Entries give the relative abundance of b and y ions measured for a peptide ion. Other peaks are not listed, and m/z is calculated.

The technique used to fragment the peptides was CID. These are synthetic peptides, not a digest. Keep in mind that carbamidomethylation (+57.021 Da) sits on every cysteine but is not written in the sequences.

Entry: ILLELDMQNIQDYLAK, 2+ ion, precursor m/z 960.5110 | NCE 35
331.234(15) [y3]
340.259(5) [b3]
469.302(27) [b4]
482.759(1) [y8^2]
494.297(25) [y4]
546.788(1) [y9^2]
582.386(17) [b5]
609.324(47) [y5]
612.308(2) [y10^2]
669.822(4) [y11^2]
697.413(35) [b6]
726.364(7) [y12^2]
737.383(84) [y6]
790.885(13) [y13^2]
828.454(34) [b7]
847.427(61) [y14^2]
850.467(37) [y7]
903.969(8) [y15^2]
956.512(1) [b8]
964.510(8) [y8]
1070.555(24) [b9]
1092.568(71) [y9]
1183.639(56) [b10]
1223.609(60) [y10]
1311.698(26) [b11]
1338.636(100) [y11]
1426.725(17) [b12]
1451.720(48) [y12]
1580.762(17) [y13]
1589.788(24) [b13]
1693.847(6) [y14]
1702.872(24) [b14]
1773.909(15) [b15]
1806.931(1) [y15]

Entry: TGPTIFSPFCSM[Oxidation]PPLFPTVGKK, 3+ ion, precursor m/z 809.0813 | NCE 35
256.129(1) [b3]
275.208(1) [y2]
315.203(1) [y6^2]
332.229(1) [y3]
357.177(1) [b4]
388.737(1) [y7^2]
431.298(1) [y4]
445.279(1) [y8^2]
470.261(5) [b5]
493.805(1) [y9^2]
532.345(1) [y5]
542.332(5) [y10^2]
615.849(1) [y11^2]
617.329(2) [b6]
629.398(2) [y6]
659.365(2) [y12^2]
704.361(1) [b7]
739.381(1) [y13^2]
776.466(2) [y7]
801.414(1) [b8]
861.441(10) [y15^2]
889.551(1) [y8]
904.957(21) [y16^2]
948.483(1) [b9]
978.492(100) [y17^2]
986.603(1) [y9]
1035.034(11) [y18^2]
1083.656(4) [y10]
1085.557(4) [y19^2]
1108.513(1) [b10]
1134.084(1) [y20^2]
1140.066(1) [b21^2]
1162.594(1) [y21^2]
1195.545(1) [b11]
1230.692(1) [y11]
1317.724(1) [y12]
1342.581(2) [b12]
1439.633(1) [b13]
1477.754(1) [y13]
1536.686(1) [b14]
1624.823(1) [y14]
1649.770(1) [b15]
1796.839(1) [b16]

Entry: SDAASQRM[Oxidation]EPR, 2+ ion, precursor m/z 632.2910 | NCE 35
203.066(1) [b2]
272.172(49) [y2]
274.103(2) [b3]
345.140(1) [b4]
401.214(2) [y3]
416.708(1) [y6^2]
432.173(1) [b5]
432.187(1) [b8^2]
460.224(1) [y7^2]
495.743(1) [y8^2]
531.261(100) [y9^2]
545.235(1) [b10^2]
548.250(1) [y4]
560.231(1) [b6]
704.351(1) [y5]
716.332(3) [b7]
832.409(1) [y6]
863.368(1) [b8]
992.410(28) [b9]
1089.463(1) [b10]

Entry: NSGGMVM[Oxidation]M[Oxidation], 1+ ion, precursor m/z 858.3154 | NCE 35
313.089(100) [y2]
316.125(1) [b4]
412.157(60) [y3]
447.166(7) [b5]
543.198(15) [y4]
546.234(30) [b6]
600.219(19) [y5]
657.240(86) [y6]
693.269(54) [b7]
744.273(48) [y7]

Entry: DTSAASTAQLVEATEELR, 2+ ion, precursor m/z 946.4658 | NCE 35
288.203(6) [y2]
304.114(1) [b3]
375.151(1) [b4]
417.246(11) [y3]
446.188(1) [b5]
530.288(1) [y9^2]
533.220(1) [b6]
546.288(28) [y4]
594.317(1) [y10^2]
629.836(2) [y11^2]
634.268(1) [b7]
647.336(37) [y5]
680.359(1) [y12^2]
705.305(1) [b8]
718.373(63) [y6]
723.875(1) [y13^2]
833.364(9) [b9]
838.429(1) [y16^2]
847.416(100) [y7]
888.952(1) [y17^2]
946.448(1) [b10]
946.484(1) [y8]
1045.516(38) [b11]
1059.568(31) [y9]
1174.559(23) [b12]
1245.596(17) [b13]
1346.643(16) [b14]
1475.686(2) [b15]
1604.729(4) [b16]
1717.813(7) [b17]

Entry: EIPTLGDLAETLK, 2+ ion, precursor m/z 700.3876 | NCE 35
243.134(1) [b2]
260.197(1) [y2]
340.187(1) [b3]
361.245(1) [y3]
395.221(1) [y7^2]
441.234(1) [b4]
480.274(1) [y9^2]
490.287(3) [y4]
530.798(1) [y10^2]
554.318(2) [b5]
561.324(2) [y5]
579.324(100) [y11^2]
611.340(1) [b6]
635.866(1) [y12^2]
674.408(1) [y6]
726.367(1) [b7]
789.435(2) [y7]
839.451(1) [b8]
846.457(16) [y8]
910.488(1) [b9]
959.541(3) [y9]
1039.531(1) [b10]
1060.589(1) [y10]
1140.578(1) [b11]
1157.641(7) [y11]
1253.662(1) [b12]
1270.725(1) [y12]

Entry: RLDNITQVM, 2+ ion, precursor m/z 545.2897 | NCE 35
150.058(1) [y1]
249.127(17) [y2]
250.135(2) [b4^2]
270.192(1) [b2]
306.677(1) [b5^2]
357.201(24) [b6^2]
377.185(4) [y3]
385.219(1) [b3]
421.230(11) [b7^2]
470.764(100) [b8^2]
478.233(10) [y4]
499.262(2) [b4]
591.317(1) [y5]
612.346(18) [b5]
705.360(1) [y6]
713.394(9) [b6]
820.387(1) [y7]
841.453(48) [b7]
933.471(1) [y8]
940.521(22) [b8]

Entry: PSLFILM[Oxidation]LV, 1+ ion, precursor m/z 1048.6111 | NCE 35
298.176(1) [b3]
378.206(2) [y3]
445.245(9) [b4]
491.290(4) [y4]
558.329(22) [b5]
604.374(4) [y5]
671.413(31) [b6]
751.442(8) [y6]
818.448(51) [b7]
864.526(5) [y7]
931.532(100) [b8]
951.558(2) [y8]

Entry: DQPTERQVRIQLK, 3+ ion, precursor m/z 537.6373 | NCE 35
194.631(1) [y3^2]
244.093(21) [b2]
251.173(1) [y4^2]
260.197(3) [y2]
329.224(1) [y5^2]
341.146(1) [b3]
378.758(1) [y6^2]
388.255(1) [y3]
442.787(3) [y7^2]
477.736(1) [b8^2]
501.340(8) [y4]
555.786(6) [b9^2]
571.236(2) [b5]
585.359(5) [y9^2]
612.328(7) [b10^2]
635.883(11) [y10^2]
657.441(4) [y5]
676.357(100) [b11^2]
727.337(1) [b6]
732.900(44) [b12^2]
748.439(2) [y12^2]
756.509(2) [y6]
855.396(1) [b7]
884.568(2) [y7]
954.464(1) [b8]
1040.669(1) [y8]
1110.565(1) [b9]
1169.711(1) [y9]
1223.649(1) [b10]

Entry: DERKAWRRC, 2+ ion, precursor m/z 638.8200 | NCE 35
335.150(1) [y2]
339.169(1) [y4^2]
401.178(1) [b3]
491.251(1) [y3]
516.785(9) [y7^2]
529.273(10) [b4]
549.799(100) [b8^2]
581.307(41) [y8^2]
600.310(14) [b5]
677.330(1) [y4]
748.367(1) [y5]
786.389(1) [b6]
876.462(2) [y6]
942.490(2) [b7]
1032.563(1) [y7]
1098.592(1) [b8]

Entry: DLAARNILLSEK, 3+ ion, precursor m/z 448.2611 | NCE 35
147.113(1) [y1]
182.097(1) [y3^2]
229.118(17) [b2]
238.639(1) [y4^2]
264.150(1) [b5^2]
276.155(1) [y2]
295.181(1) [y5^2]
300.155(4) [b3]
321.172(1) [b6^2]
351.723(1) [y6^2]
371.193(1) [b4]
377.714(11) [b7^2]
408.745(1) [y7^2]
434.256(14) [b8^2]
476.271(17) [y4]
486.795(2) [y8^2]
490.798(2) [b9^2]
522.314(26) [y9^2]
527.294(1) [b5]
534.314(1) [b10^2]
557.833(100) [y10^2]
589.356(13) [y5]
598.835(1) [b11^2]
614.375(1) [y11^2]
641.337(2) [b6]
702.440(1) [y6]
754.421(3) [b7]
816.483(1) [y7]
867.505(1) [b8]
1067.621(1) [b10]

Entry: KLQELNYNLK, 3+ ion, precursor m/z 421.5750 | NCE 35
147.113(4) [y1]
242.186(7) [b2]
250.147(4) [b4^2]
260.197(4) [y2]
269.155(7) [y4^2]
306.689(45) [b5^2]
326.177(24) [y5^2]
363.711(21) [b6^2]
370.245(16) [b3]
374.240(15) [y3]
382.719(8) [y6^2]
445.243(9) [b7^2]
447.240(20) [y7^2]
499.287(85) [b4]
502.264(11) [b8^2]
511.269(5) [y8^2]
537.303(60) [y4]
558.806(7) [b9^2]
567.811(7) [y9^2]
612.372(14) [b5]
651.346(100) [y5]
726.414(5) [b6]
764.430(1) [y6]
889.478(1) [b7]
893.473(1) [y7]
1003.521(1) [b8]
1021.531(1) [y8]

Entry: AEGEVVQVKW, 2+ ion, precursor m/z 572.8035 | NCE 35
201.087(17) [b2]
205.097(36) [y1]
258.108(6) [b3]
330.197(1) [y5^2]
333.192(79) [y2]
387.151(14) [b4]
432.261(25) [y3]
444.253(1) [y7^2]
470.759(7) [b9^2]
472.764(5) [y8^2]
486.219(25) [b5]
537.285(5) [y9^2]
560.319(43) [y4]
585.288(21) [b6]
659.388(65) [y5]
713.346(22) [b7]
758.456(37) [y6]
812.415(100) [b8]
887.499(4) [y7]
940.510(86) [b9]
944.520(59) [y8]
1073.563(1) [y9]